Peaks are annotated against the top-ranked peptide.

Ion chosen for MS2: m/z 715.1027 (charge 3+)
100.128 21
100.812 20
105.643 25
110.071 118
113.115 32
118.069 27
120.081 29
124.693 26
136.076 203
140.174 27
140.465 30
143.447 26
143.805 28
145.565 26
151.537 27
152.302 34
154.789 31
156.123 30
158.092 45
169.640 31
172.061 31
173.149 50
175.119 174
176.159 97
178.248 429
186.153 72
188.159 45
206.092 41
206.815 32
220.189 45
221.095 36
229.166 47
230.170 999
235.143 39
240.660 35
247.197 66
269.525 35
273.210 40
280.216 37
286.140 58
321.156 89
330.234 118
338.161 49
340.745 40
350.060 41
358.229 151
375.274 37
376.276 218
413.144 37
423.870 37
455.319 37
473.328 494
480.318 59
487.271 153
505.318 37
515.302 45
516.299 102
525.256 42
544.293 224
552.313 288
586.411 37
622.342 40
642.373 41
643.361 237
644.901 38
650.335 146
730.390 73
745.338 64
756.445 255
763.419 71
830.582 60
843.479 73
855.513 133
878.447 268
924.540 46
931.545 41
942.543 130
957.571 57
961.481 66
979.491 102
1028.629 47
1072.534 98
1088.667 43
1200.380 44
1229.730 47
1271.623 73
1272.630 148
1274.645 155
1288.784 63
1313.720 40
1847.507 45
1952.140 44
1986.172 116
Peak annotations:
* 376.276 = y1
* 473.328 = y2
* 830.582 = y3
* 480.318 = y4^2
* 1088.667 = y5
* 1288.784 = y7
* 644.901 = y7^2
* 358.229 = b1
* 544.293 = b3
* 643.361 = b4
* 756.445 = b5
* 855.513 = b6
* 942.543 = b7
* 1313.720 = b10
* 455.319 = y2-H2O
* 924.540 = b7-H2O
* 330.234 = a1
* 516.299 = a3
* 286.140 = internal GEV
* 230.170 = tag ion
Peptide: (+229.16)-QGEVIVSIEEK(+229.16)PK(+229.16)
Match confidence: secure, 98%
Calculated mass: 2142.2869 Da | Precursor error: -0.3 ppm | Explained intensity: 41% | Backbone bonds with an ion: 11 of 12 | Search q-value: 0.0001 | From protein: Nuclear autoantigenic sperm protein (NASP, P49321) | Residues: 263-275 | Order taken from the database: G2-E3

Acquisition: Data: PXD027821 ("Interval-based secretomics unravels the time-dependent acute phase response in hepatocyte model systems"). The sample was obtained from Homo sapiens. The sample: material: secretome (cell culture supernatant). Digest: trypsin. Mass spectrometer: Q Exactive.